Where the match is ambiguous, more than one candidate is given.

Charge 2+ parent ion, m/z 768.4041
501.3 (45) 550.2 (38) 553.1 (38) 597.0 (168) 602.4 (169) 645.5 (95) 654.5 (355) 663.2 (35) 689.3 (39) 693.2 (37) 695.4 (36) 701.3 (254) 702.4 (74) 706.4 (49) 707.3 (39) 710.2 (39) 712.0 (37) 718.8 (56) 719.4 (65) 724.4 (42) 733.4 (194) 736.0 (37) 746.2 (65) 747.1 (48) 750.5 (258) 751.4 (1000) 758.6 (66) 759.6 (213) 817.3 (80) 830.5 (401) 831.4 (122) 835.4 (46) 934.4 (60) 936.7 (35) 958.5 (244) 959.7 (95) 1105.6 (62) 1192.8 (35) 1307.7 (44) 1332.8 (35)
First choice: VEDSFKEVTNIVR
How sure: confident
Bonds covered: 9 of 12
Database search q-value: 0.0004
Explained peaks:
501.3  y4
550.2  a5
597.0  y10^2+
602.4  y5
645.5  y11-18^2+
654.5  y11^2+
689.3  b6-17
701.3  y6
702.4  y6 13C
706.4  b6
718.8  y12^2+
759.6  precursor-18^2+
817.3  b7-18
830.5  y7
831.4  y7 13C
835.4  b7
934.4  b8
958.5  y8
959.7  y8 13C
1105.6  y9
1192.8  y10
1307.7  y11

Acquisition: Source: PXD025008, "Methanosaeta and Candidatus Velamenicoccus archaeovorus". Sample conditions: run type: fraction series; organism: Methanosaeta and Candidatus Velamenicoccus archaeovorus (enrichment culture); material: cells; medium: methanogenic medium with limonene as carbon source; extract: 10 000 S pellet (10kS cells); fraction: gel slice 01. The protein sample was treated with trypsin for digestion. For these measurements the instrument was LTQ Orbitrap Velos and fragmentation was done by CID. Fragments were measured at unit resolution, so match them within 0.5 m/z.